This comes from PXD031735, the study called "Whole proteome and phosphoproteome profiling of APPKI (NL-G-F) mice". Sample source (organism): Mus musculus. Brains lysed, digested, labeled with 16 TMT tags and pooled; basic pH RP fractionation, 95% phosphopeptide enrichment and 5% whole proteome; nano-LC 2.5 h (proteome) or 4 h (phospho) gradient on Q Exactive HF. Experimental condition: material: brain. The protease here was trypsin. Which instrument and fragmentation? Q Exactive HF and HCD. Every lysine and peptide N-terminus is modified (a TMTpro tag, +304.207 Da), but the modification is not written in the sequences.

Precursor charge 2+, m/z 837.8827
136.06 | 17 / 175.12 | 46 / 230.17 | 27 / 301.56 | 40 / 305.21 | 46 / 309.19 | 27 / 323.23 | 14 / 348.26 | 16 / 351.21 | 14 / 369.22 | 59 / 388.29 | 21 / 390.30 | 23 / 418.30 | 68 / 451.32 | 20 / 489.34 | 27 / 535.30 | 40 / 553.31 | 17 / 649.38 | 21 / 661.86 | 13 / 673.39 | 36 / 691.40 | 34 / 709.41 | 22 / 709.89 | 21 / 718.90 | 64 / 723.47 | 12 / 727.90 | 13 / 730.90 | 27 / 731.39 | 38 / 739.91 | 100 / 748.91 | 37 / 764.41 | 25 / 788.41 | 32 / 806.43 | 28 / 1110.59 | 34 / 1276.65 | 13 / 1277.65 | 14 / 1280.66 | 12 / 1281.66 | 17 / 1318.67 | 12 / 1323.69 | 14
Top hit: LAS(+79.97)DDRPS(+79.97)PPR
Probability: 0.99
Competing matches: none found
Molecular formula: C58[13C]7H110N18[15N]2O27P2
Monoisotopic mass: 1673.7500 Da
Precursor error: +0.5 ppm
Matched intensity: 39%
Backbone bonds with an ion: 4 of 10
Protein: RNA-binding protein 10 (Rbm10, Q99KG3)
Fragment assignments:
418.30  b1
369.22  y3
305.21  cleaved tag
175.12  y1
535.30  y5-H3PO4
673.39  b4-H3PO4
691.40  y6-H3PO4
788.41  b5-H3PO4
806.43  y7-H3PO4
489.34  b2
390.30  a1
351.21  y3-H2O